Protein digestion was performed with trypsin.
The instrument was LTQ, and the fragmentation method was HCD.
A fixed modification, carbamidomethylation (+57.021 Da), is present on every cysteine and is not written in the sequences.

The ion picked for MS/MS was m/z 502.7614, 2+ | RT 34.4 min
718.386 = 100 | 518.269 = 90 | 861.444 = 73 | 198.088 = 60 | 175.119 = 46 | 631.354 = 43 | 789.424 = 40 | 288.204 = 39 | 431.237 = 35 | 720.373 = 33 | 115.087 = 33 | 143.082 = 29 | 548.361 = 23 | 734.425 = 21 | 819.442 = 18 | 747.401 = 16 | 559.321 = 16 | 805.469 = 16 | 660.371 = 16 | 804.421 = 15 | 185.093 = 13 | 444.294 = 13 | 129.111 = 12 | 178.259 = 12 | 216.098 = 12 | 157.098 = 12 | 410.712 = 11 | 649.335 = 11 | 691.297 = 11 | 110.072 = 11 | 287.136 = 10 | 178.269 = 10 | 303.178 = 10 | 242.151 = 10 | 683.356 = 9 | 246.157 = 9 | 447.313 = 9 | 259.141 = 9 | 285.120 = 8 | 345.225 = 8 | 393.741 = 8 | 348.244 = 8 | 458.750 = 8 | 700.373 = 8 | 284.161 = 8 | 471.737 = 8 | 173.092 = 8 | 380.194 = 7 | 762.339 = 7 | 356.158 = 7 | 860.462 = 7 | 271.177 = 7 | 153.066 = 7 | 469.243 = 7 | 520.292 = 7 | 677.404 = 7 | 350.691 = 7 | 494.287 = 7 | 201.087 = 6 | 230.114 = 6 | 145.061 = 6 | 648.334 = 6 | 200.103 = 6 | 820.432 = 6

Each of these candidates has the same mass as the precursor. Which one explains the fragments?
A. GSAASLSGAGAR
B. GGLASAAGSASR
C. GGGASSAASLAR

A; GSAASLSGAGAR. The number of matched b and y ions is 12 for A, 1 for B and 2 for C.

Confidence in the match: very high
Fragment ions: y1 at 175.119 | y2 at 246.157 | y3 at 303.178 | y5 at 431.237 | y6 at 518.269 | y7 at 631.354 | y8 at 718.386 | y9 at 789.424 | y10 at 860.462 | b2 at 145.061 | b3 at 216.098 | b4 at 287.136 | y8-H2O at 700.373 | y8-H2O 2+ at 350.691 | b3-H2O at 198.088 | b5-H2O at 356.158 | b6-H2O at 469.243 | a4 at 259.141 | internal-AA-CO at 115.087 | internal-AA at 143.082 | internal-AGA at 200.103 | internal-SAA at 230.114